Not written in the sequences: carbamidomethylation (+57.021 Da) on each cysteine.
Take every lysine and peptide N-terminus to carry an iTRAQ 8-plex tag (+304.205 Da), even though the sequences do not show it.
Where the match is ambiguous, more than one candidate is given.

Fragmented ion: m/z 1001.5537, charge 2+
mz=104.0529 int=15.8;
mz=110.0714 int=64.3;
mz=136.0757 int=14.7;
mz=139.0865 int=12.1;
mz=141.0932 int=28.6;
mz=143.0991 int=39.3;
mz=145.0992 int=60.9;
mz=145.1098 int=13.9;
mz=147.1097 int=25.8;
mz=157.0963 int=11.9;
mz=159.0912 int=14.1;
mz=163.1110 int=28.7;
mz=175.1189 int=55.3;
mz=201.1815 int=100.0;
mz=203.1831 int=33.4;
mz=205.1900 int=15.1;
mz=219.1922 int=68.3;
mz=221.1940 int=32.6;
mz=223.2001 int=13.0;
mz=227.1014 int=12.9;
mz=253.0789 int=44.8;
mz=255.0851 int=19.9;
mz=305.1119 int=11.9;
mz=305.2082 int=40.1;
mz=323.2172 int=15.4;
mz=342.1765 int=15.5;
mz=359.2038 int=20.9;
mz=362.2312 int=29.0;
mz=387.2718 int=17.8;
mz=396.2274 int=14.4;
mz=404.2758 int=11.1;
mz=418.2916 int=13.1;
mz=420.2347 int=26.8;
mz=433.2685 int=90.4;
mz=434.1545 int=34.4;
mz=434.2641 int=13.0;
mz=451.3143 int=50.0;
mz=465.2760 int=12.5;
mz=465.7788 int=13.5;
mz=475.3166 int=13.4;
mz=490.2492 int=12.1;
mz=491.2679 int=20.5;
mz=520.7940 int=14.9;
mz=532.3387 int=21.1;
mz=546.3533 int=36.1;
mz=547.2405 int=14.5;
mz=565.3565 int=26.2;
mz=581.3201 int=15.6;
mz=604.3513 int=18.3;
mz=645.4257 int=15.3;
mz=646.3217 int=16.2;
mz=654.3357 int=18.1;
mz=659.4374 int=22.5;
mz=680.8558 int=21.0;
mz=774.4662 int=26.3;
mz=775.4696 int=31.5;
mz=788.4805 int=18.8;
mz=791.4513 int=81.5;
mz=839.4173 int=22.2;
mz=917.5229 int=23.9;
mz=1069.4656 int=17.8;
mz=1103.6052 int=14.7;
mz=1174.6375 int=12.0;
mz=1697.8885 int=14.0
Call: QILEEFEETQK (99%)
PTMs: only the fixed ones
Elemental formula: C75[13C]14H144N20[15N]2O29
Calculated mass: 2001.0880 Da
Mass error: +2.4 ppm
Explained intensity: 19%
Bonds covered: 6 of 10
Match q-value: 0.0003
Protein match: long-chain-fatty-acid--CoA ligase (C7M84_021341, A0A3R7PWQ1)
Organism: Penaeus vannamei
Assigned peaks:
* 451.3143 = y(1)
* 433.2685 = b(1)
* 546.3533 = b(2)
* 659.4374 = b(3)
* 788.4805 = b(4)
* 917.5229 = b(5)
* 791.4513 = y(4)-H2O

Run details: Source organism: Penaeus vannamei. Experimental condition: material: hepatopancreas; treatment: white spot syndrome virus infection; time: 12 h post infection. Protein digestion was performed with trypsin. Mass spectrometer: Q Exactive HF.